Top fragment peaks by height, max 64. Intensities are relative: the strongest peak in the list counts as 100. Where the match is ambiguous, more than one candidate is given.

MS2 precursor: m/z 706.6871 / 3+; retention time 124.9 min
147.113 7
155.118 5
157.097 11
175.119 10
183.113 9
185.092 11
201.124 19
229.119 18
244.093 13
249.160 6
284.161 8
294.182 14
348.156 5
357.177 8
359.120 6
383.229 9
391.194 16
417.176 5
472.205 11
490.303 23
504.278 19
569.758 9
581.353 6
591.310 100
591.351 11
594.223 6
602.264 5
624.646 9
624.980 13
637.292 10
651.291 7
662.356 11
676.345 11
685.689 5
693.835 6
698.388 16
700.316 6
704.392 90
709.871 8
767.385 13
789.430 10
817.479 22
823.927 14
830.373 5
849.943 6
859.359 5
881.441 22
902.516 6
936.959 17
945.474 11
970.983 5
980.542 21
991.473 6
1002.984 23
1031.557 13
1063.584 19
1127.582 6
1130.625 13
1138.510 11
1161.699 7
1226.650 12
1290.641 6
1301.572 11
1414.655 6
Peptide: LDQDLDKYM(+15.99)YLISLSER
Match probability: 99%
Competing matches: none found
Monoisotopic mass: 2117.0351 Da | Mass error: +2.1 ppm | Explained intensity: 67% | Backbone bonds with an ion: 15 of 16 | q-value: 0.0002 | Precursor neutral mass: 2117.039 Da | Order not fixed by the main ion series: S15-E16
Annotated peaks:
* 175.12 = y(1)
* 201.12 = a(2)
* 229.12 = b(2)
* 244.09 = int(DQ)
* 357.18 = b(3)
* 359.12 = int(DQD)
* 391.19 = y(3)
* 472.21 = b(4)
* 504.28 = y(4)
* 569.76 = b(9)++
* 591.31 = y(5)
* 602.26 = int(KYM(+15.99)Y)
* 651.29 = b(10)++
* 700.32 = b(6)
* 704.39 = y(6)
* 709.87 = y(11)++
* 767.39 = y(12)++
* 817.48 = y(7)
* 823.93 = y(13)++
* 881.44 = y(14)++
* 936.96 = y(15)-NH3++
* 945.47 = y(15)++
* 970.98 = y(16)-CH4SO++
* 980.54 = y(8)
* 991.47 = b(8)
* 1002.98 = y(16)++
* 1063.58 = y(9)-CH4SO
* 1127.58 = y(9)
* 1138.51 = b(9)
* 1226.65 = y(10)-CH4SO
* 1290.64 = y(10)
* 1301.57 = b(10)
* 1414.66 = b(11)

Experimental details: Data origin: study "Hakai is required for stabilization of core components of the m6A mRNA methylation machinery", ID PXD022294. Source organism: Drosophila melanogaster. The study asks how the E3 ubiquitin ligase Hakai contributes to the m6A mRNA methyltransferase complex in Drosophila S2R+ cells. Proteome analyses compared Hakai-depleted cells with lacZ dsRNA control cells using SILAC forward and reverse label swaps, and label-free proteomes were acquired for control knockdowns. Conditions of this sample: strain: S2R+; material: cells; silac mix: Hakai knockdown (heavy) vs lacZ control knockdown (light), forward. The protease here was trypsin. Which instrument and fragmentation? Q Exactive Plus and HCD.